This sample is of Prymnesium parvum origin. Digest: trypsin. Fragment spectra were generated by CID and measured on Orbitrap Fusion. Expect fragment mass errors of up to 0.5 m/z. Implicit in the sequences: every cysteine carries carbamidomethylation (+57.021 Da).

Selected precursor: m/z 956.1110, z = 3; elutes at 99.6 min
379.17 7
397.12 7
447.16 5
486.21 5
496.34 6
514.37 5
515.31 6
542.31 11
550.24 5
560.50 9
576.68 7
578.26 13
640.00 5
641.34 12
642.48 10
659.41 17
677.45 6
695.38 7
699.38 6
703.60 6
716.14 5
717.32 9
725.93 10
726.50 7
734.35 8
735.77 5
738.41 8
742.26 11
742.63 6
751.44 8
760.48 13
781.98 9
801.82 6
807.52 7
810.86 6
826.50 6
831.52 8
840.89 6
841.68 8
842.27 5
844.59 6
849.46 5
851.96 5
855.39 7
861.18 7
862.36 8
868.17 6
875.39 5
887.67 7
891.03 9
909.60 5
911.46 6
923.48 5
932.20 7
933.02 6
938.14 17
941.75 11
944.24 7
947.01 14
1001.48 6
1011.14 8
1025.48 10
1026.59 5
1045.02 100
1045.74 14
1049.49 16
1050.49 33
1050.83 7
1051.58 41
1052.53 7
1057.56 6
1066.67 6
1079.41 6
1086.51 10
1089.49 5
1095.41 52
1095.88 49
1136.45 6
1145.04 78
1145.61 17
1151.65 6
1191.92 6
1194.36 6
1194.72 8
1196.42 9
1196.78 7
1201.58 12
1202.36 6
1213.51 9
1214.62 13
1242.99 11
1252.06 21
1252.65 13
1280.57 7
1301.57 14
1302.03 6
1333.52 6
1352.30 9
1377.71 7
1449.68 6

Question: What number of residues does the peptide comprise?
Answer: 25 amino acid residues.

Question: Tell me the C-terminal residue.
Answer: K, that is, lysine.

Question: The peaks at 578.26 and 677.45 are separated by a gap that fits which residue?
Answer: Gap of 99.19 observed, consistent with residue mass 99.07 for valine (V).

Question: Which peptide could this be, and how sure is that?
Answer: {"YTVTLVTPEGEKSFECDGDTYVLDK": "99%"}

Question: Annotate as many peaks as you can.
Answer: 738.41: y6, 1025.48: y9, 1045.02: y18^2, 1095.41: y19^2, 1145.04: y20^2, 1201.58: y21^2, 1252.06: y22^2, 1301.57: y23^2, 1352.30: y24^2, 578.26: b5, 677.45: b6, 875.39: b8, 1086.51: y19-18^2, 659.41: b6-18, 760.48: b7-18, 1026.59: y9+i

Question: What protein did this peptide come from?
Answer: Ferredoxin (AB1Y20_021597, A0AB34JKM0), residues 94 to 118.

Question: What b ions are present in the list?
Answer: b5, b6 and b8.

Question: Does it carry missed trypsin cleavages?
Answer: The missed-cleavage count is 1, with no cut after K12.